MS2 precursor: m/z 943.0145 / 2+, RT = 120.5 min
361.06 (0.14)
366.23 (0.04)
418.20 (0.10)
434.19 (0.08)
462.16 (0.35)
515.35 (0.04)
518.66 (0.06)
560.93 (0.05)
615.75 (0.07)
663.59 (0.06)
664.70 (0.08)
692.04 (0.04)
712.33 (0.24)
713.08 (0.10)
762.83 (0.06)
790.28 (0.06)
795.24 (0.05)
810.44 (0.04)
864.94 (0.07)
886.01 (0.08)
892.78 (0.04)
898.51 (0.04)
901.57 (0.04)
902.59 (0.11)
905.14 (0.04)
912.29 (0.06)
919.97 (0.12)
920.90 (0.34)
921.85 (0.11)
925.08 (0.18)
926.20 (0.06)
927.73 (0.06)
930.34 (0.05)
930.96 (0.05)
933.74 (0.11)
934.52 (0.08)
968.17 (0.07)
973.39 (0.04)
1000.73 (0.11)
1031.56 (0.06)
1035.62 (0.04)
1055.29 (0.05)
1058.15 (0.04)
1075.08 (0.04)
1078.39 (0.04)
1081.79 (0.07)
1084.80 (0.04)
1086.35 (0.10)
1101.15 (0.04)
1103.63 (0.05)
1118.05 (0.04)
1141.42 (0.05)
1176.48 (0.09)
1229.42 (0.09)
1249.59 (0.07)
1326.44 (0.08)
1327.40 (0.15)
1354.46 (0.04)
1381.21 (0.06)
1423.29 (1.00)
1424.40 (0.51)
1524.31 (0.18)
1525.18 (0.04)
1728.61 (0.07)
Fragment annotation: 1229.42 y12, 1326.44 y13, 663.59 y13++, 1423.29 y14, 712.33 y14++, 762.83 y15++, 361.06 b1, 462.16 b2, 810.44 b6, 1354.46 b11, 434.19 a2, 933.74 prec-H2O++, 1424.40 y14 13C
Possible sequences:
* (+229.16)-MTPPPGPQYGVGSVLR [probable, 90%]
Mods: a TMT 6/10/11-plex tag on the N-terminus
Molecular formula: C82[13C]4H138N21[15N]O23S
Precursor mass error: +0.7 ppm
Intensity explained: 43%
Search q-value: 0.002
Organism: Mus musculus
Residues the ladder does not order: P5-G6, P7-V11, G12-R16

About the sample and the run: The study covers Homo sapiens and Mus musculus. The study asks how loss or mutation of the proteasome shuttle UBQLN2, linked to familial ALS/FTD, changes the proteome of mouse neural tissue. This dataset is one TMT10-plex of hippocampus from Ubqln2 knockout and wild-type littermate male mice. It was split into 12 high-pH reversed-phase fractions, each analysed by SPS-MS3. Experimental condition: material: hippocampus; tmt channels: Ubqln2 knockout and wild type littermates mixed; method: TMT10-plex SPS-MS3, Orbitrap Fusion; fraction: 10. Peptides were generated by digestion with trypsin. Fragment ions were generated by CID. Fragment masses are of low resolution, good to about 0.5 m/z.